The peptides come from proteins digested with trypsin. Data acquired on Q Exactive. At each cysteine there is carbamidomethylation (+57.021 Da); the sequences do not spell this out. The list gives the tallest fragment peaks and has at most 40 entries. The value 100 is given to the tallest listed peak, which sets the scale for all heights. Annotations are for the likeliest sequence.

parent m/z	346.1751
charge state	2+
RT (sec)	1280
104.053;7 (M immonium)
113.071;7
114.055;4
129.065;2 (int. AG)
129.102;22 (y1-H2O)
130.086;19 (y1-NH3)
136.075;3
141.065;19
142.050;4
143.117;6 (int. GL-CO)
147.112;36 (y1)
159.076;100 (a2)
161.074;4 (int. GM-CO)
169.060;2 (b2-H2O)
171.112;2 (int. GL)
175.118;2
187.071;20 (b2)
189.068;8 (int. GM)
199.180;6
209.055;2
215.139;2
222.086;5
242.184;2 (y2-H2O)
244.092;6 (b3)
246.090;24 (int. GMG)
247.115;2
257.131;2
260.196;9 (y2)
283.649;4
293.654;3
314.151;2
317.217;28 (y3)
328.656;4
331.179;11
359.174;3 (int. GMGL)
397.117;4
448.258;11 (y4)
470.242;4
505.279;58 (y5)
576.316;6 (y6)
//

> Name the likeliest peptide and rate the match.
* DAGMGLK	99%

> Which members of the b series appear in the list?
b2 and b3.

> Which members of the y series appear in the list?
y1, y2, y3, y4, y5 and y6.

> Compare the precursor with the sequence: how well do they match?
Expected m/z 346.1758; deviation -2.0 ppm.